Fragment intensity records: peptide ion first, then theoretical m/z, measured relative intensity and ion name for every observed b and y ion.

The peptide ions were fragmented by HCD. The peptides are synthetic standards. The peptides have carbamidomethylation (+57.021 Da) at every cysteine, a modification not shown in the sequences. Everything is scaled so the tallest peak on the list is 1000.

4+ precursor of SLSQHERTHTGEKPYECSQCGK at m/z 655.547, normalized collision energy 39
(364.165 1000) y3
(1128.445 872) y9
(204.134 715) y2
(201.123 611) b2
(868.329 605) y7
(147.113 556) y1
(739.286 523) y6
(579.255 520) y5
(564.726 477) y9++
(682.315 466) b6
(682.321 466) b12++
(1076.523 443) b9
(538.765 442) b9++
(1031.392 420) y8
(807.022 329) y20+++
(492.223 299) y4
(530.266 264) b14+++

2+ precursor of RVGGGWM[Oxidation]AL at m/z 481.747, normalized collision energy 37
(613.320 1000) b6
(132.102 500) y1
(427.241 349) b5
(203.139 286) y2
(760.356 248) b7
(307.164 93) b6++
(350.174 85) y3
(380.682 67) b7++
(831.393 50) b8

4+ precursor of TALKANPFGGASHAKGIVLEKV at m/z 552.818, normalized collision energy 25
(683.396 1000) y14++
(679.393 384) y20+++
(599.351 223) b6
(348.706 213) b7++
(537.307 137) y16+++
(173.092 111) b2
(654.885 96) y13++
(703.072 76) y21+++
(756.930 73) y15++
(805.457 40) y16++
(422.240 34) b8++
(641.699 32) y19+++
(455.933 32) y14+++
(626.375 28) y12++
(246.181 24) y2
(118.086 22) y1
(450.751 20) b9++
(541.298 19) b17+++
(488.308 19) y4
(587.376 19) y5
(590.856 18) y11++
(697.729 16) b21+++
(843.472 11) b8
(862.478 10) y17++
(286.176 9) b3
(436.926 8) y13+++
(375.224 7) y3

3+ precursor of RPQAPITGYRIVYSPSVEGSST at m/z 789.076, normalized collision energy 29
(943.518 1000) b17++
(893.984 996) b16++
(1008.039 933) b18++
(801.941 681) b14++
(1080.066 585) b20++
(758.425 583) b13++
(1036.550 488) b19++
(676.893 277) b12++
(207.098 211) y2
(120.066 124) y1
(627.359 87) b11++
(570.817 83) b10++
(480.194 70) y5

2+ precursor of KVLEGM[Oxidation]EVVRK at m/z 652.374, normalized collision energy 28
(588.326 1000) y10++
(1076.577 780) y9
(538.792 404) y9++
(963.493 367) y8
(834.450 361) y7
(1175.645 261) y10
(579.321 188) b10++
(228.171 157) b2
(470.297 123) b4
(341.255 113) b3
(147.113 65) y1
(303.214 55) y2
(501.351 49) y4
(630.393 46) y5
(803.397 46) b7

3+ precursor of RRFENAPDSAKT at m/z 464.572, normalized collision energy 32
(493.744 1000) b8++
(537.260 640) b9++
(572.778 484) b10++
(636.826 121) b11++
(387.704 68) b6++
(248.160 66) y2
(120.066 65) y1
(352.185 27) b5++
(295.164 23) b4++
(436.230 22) b7++
(406.230 19) y4
(618.304 12) y11++
(618.309 12) y6
(309.658 9) y6++
(589.320 8) b4
(774.401 8) b6
(1073.512 6) b9
(313.210 5) b2
(521.257 5) y5
(157.108 5) b2++
(319.198 5) y3
(460.278 5) b3
(703.363 4) b5
(986.480 2) b8
(230.643 2) b3++
(689.346 2) y7
(803.389 1) y8
(1144.549 1) b10

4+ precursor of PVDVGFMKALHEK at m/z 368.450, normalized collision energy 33
(312.155 1000) b3
(597.336 950) y5
(413.214 593) y3
(530.784 580) y9++
(725.430 449) y6
(207.111 425) y3++
(147.113 354) y1
(363.219 350) y6++
(197.128 343) b2
(428.739 317) y7++
(468.245 277) b5
(276.155 264) y2
(856.471 254) y7
(526.298 248) y4
(411.224 220) b4
(637.832 219) y11++
(580.318 202) y10++
(502.273 195) y8++
(1060.561 97) y9
(335.185 90) y8+++
(473.247 62) b9++
(299.171 41) y5++
(615.314 37) b6

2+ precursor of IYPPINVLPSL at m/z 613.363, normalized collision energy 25
(316.187 1000) y3
(910.540 450) b8
(949.572 233) y9
(797.456 203) b7
(429.271 140) y4
(277.155 116) b2
(132.102 80) y1
(219.134 56) y2
(698.387 42) b6
(1094.625 21) b10
(471.260 17) b4
(528.339 15) y5
(852.519 14) y8

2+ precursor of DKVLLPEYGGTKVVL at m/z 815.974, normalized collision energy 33
(456.282 1000) b4
(244.129 967) b2
(343.198 962) b3
(569.366 792) b5
(1062.583 619) y10
(231.170 133) y2
(1175.667 130) y11
(458.334 122) y4
(836.488 105) y8
(673.424 71) y7
(588.337 67) y11++
(700.893 64) b13++
(1288.751 61) y12
(132.102 48) y1
(559.381 38) y5
(1173.615 37) b11
(508.277 31) b9++
(965.530 29) y9
(750.427 28) b14++
(531.795 24) y10++
(958.524 19) b8
(1072.567 16) b10
(666.419 15) b6
(795.461 14) b7
(1015.546 13) b9
(1301.710 10) b12
(651.359 8) b12++

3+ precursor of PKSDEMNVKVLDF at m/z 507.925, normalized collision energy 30
(166.086 1000) y1
(678.845 280) b12++
(621.361 183) y5
(226.155 178) b2
(281.113 163) y2
(901.408 117) b8
(564.790 98) b10++
(557.257 76) b5
(720.429 73) y6
(834.472 55) y7
(802.340 54) b7
(688.297 51) b6
(515.255 45) b9++

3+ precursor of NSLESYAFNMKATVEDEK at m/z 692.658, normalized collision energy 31
(816.882 1000) y14++
(881.404 844) y15++
(202.082 608) b2
(276.155 503) y2
(791.378 470) y7
(315.166 469) b3
(773.366 426) y13++
(147.113 416) y1
(919.473 396) y8
(937.946 318) y16++
(691.835 295) y12++
(720.341 258) y6
(619.293 254) y5
(1050.514 244) y9
(656.316 219) y11++
(391.182 214) y3
(1164.557 209) y10
(1311.625 208) y11
(520.225 206) y4
(582.782 169) y10++
(1382.662 90) y12